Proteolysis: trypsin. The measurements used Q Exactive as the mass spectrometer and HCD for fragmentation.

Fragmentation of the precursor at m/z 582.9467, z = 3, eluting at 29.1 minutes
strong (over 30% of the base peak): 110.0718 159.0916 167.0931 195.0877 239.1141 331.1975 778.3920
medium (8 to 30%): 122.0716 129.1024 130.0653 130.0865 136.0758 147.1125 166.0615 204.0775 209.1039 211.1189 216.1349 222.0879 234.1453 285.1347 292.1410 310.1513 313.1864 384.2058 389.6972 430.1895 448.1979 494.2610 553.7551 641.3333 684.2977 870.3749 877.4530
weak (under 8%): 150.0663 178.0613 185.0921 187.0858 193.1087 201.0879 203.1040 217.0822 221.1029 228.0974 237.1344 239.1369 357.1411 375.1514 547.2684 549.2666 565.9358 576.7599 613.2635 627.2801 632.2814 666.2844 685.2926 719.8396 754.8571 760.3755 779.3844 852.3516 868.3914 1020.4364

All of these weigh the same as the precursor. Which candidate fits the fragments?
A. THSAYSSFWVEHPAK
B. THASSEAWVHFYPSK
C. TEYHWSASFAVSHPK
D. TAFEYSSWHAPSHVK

THASSEAWVHFYPSK, candidate B. Count of matched b and y ions: 3 for A, 16 for B, 1 for C and 1 for D.

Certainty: 0.99
Ions assigned:
ion	m/z
b2	239.1141
imm H	110.0718
y3	331.1975
imm W	159.0916
y6	778.3920
y1-H2O	129.1024
y1-NH3	130.0865
y1	147.1125
y4	494.2610
y6^2	389.6972
b3	310.1513
b7	684.2977
b10^2	553.7551
y5	641.3333
int. HFY	448.1979
int. HF	285.1347
y2	234.1453
y3-H2O	313.1864
int. HA	209.1039
y7	877.4530
imm Y	136.0758
int. VHF	384.2058
b3-H2O	292.1410
a2	211.1189
y2-H2O	216.1349
b8	870.3749
b2-H2O	221.1029
b6	613.2635
y14^3	549.2666
int. VHFY	547.2684
int. PS	185.0921
int. SE	217.0822
b7-H2O	666.2844
int. VH	237.1344
y13^2	754.8571
b8-H2O	852.3516
y6-H2O	760.3755
int. EA	201.0879
int. ASSE	375.1514
b11^2	627.2801